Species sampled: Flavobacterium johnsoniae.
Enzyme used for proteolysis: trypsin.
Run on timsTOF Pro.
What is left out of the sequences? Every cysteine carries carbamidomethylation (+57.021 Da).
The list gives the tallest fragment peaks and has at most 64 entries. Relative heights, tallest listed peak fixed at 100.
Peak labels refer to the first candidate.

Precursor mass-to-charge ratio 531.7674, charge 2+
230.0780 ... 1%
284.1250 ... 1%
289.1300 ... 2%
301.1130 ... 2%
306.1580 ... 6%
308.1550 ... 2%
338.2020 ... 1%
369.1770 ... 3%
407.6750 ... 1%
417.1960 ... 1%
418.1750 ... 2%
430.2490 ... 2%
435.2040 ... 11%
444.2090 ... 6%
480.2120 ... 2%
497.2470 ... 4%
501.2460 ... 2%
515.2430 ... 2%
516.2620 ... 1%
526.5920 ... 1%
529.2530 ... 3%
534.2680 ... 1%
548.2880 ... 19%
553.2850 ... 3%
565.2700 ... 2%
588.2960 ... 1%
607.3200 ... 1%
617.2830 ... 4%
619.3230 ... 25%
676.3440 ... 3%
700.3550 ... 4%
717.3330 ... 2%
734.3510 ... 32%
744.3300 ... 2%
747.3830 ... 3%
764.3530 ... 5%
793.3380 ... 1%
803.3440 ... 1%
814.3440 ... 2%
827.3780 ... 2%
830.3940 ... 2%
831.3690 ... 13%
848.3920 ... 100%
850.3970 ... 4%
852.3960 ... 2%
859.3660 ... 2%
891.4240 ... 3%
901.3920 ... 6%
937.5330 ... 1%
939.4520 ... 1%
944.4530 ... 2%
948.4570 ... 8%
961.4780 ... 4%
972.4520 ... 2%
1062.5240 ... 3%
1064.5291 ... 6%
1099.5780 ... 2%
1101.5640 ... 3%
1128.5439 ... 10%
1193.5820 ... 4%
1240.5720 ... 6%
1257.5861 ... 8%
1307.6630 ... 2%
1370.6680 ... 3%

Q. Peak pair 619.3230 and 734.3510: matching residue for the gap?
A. The residue mass of aspartate (D) is 115.0269, which matches the gap of 115.0280.

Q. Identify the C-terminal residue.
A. Arginine [R].

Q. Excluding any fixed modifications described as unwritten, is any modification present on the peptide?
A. Negative.

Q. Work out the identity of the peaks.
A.
internal-ND 230.08
y2-NH3 289.13
internal-NDA 301.11
y2 306.16
y3-H2O 417.20
y3-NH3 418.18
y3 435.20
b4 444.21
b5 515.24
y4 548.29
y5 619.32
y6 734.35
y7-NH3 831.37
y7 848.39
y8-NH3 944.45
y8 961.48
parent 1062.52

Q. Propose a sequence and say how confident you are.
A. TLNDAIEMR (prob. 0.99)

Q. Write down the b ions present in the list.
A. b4 and b5.

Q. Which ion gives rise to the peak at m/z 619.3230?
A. Peak m/z 619.3230 -> y5: the last 5 residues (AIEMR), charge 1+.

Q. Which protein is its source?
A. NADH:ubiquinone reductase (non-electrogenic) (SAMN05444388_110134, A0A1M5STV2), residues 123 to 131; the same sequence is also encoded elsewhere (other genes: 1).

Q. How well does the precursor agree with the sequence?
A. Theory gives m/z 531.7660; the error is then +2.5 ppm.